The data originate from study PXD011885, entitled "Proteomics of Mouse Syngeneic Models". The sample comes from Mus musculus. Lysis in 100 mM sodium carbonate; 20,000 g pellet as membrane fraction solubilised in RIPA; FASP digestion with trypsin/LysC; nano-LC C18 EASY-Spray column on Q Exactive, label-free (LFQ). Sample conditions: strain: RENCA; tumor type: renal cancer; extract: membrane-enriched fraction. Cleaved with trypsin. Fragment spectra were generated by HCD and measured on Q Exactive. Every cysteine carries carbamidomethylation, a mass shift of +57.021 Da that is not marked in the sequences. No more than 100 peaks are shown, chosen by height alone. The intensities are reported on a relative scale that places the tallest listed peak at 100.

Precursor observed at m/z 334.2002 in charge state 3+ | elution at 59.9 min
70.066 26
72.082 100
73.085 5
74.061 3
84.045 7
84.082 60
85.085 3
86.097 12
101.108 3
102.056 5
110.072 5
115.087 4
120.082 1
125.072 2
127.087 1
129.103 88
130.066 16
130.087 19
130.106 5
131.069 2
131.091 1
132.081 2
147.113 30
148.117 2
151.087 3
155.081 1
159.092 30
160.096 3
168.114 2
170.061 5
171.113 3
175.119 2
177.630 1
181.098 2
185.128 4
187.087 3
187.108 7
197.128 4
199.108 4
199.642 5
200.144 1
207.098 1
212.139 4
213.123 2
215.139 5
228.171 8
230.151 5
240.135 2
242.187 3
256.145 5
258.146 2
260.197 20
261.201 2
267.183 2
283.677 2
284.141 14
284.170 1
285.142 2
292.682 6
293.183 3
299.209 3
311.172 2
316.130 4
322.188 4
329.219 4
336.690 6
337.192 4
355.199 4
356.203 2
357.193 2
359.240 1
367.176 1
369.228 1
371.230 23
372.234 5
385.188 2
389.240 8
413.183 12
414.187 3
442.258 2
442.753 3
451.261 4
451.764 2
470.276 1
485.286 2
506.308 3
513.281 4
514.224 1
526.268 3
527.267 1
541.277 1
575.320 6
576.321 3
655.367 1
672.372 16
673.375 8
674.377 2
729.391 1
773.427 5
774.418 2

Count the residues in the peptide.
8 residues long.

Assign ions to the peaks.
72.082  imm. V
129.103  y1-H2O
84.082  imm. K-NH3
147.113  y1
159.092  imm. W
70.066  imm. P
371.230  y3-H2O
260.197  y2
130.087  y1-NH3
672.372  y5
284.141  internal PW
413.183  internal PWE
86.097  imm. L/I
389.240  y3
673.375  y5+i
228.171  b2
84.045  imm. E-H2O
575.320  y4
336.690  y5²⁺
130.106  y1-H2O+i
256.145  internal PW-CO
372.234  y3-H2O+i
102.056  imm. E
230.151  internal KT
73.085  imm. V+i
773.427  y6
316.130  internal WE
337.192  y5²⁺+i
513.281  internal KTPW
451.261  y7²⁺
329.219  b3
212.139  internal KT-H2O
199.108  internal TP
526.268  internal PWEL
576.321  y4+i
101.108  imm. K
74.061  y1²⁺
85.085  imm. K-NH3+i
442.753  y7-NH3²⁺
160.096  imm. W+i
171.113  internal TP-CO
414.187  internal PWE+i
242.187  y2-H2O
261.201  y2+i
385.188  internal TPW
285.142  internal PW+i
451.764  y7²⁺+i
442.258  y7-H2O²⁺
181.098  internal TP-H2O
148.117  y1+i
674.377  y5+2i
527.267  internal PWEL+i
367.176  internal TPW-H2O
131.091  y1-NH3+i

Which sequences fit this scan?
VKTPWELK [0.99]